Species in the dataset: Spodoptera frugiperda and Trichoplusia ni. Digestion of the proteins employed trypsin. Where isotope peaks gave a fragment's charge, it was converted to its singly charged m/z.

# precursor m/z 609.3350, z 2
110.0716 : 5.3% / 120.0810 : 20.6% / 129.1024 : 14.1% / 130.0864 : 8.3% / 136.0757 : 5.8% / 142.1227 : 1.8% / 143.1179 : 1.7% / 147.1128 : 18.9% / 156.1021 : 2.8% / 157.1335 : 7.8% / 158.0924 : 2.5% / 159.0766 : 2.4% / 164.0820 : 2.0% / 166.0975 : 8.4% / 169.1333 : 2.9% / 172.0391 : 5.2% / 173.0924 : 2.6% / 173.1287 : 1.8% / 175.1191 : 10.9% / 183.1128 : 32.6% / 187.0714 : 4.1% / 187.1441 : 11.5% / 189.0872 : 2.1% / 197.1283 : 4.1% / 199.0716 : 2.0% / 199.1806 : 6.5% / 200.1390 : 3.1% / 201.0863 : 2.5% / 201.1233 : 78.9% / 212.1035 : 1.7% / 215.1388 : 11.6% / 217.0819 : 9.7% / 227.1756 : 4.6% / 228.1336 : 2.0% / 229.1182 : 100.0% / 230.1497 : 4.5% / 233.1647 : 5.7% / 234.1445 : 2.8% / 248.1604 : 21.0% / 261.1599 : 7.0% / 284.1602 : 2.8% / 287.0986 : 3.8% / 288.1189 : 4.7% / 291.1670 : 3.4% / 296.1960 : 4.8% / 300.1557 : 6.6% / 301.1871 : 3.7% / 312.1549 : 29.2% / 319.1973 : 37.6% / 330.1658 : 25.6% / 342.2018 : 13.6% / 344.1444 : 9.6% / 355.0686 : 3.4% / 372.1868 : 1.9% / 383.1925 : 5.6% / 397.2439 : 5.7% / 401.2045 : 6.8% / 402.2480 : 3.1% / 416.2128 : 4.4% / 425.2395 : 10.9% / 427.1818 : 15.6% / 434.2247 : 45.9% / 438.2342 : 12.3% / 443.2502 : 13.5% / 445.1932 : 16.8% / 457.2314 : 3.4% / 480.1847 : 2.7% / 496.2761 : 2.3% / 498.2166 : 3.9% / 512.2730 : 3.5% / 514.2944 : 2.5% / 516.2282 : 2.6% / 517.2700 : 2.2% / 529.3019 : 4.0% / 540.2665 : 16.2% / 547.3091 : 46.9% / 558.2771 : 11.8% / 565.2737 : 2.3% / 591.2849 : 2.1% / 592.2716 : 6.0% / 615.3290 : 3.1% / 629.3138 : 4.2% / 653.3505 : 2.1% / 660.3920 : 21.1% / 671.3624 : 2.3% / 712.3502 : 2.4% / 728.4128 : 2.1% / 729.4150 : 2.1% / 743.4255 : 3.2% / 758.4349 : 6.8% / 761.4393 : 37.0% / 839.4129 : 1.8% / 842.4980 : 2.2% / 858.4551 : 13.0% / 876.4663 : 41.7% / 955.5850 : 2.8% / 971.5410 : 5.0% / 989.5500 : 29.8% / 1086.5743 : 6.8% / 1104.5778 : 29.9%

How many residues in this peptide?
Length: 11 residues.

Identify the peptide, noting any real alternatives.
IDLDTIIDATK (prob. 99%)

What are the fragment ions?
y1-H2O (129.10) | y1-NH3 (130.09) | y1 (147.11) | int(DA-CO) (159.08) | int(AT) (173.09) | int(DA) (187.07) | int(TI-CO) (187.14) | int(DT-CO) (189.09) | int(TI-H2O) (197.13) | int(DT-H2O) (199.07) | int(II-CO) (199.18) | a2 (201.12) | int(TI) (215.14) | int(DT) (217.08) | int(II) (227.18) | b2 (229.12) | y2-H2O (230.15) | y2 (248.16) | int(DAT) (288.12) | int(IDA) (300.16) | y3-H2O (301.19) | int(LDT-H2O) (312.15) | y3 (319.20) | int(LDT) (330.17) | b3 (342.20) | int(DLD) (344.14) | int(IDAT) (401.20) | y4-H2O (416.21) | y4 (434.22) | int(LDTI) (443.25) | int(DLDT) (445.19) | b4 (457.23) | y5-H2O (529.30) | b5-H2O (540.27) | y5 (547.31) | b5 (558.28) | b6-H2O (653.35) | y6 (660.39) | b6 (671.36) | y7-H2O (743.43) | y7 (761.44) | y8-H2O (858.46) | y8 (876.47) | y9-H2O (971.54) | y9 (989.55) | y10-H2O (1086.57) | y10 (1104.58)

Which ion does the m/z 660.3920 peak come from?
Ion y6 is the peak at m/z 660.3920: the last 6 residues (IIDATK), charge 1+.

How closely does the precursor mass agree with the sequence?
The theoretical m/z is 609.3348, which gives an error of +0.3 ppm.

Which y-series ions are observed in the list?
y1, y2, y3, y4, y5, y6, y7, y8, y9 and y10.

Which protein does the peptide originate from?
[histone H3]-lysine(4) N-trimethyltransferase (LOC118274518, A0A9R0EX49, Spodoptera frugiperda), residues 1466 to 1476 (shared; other genes: 2).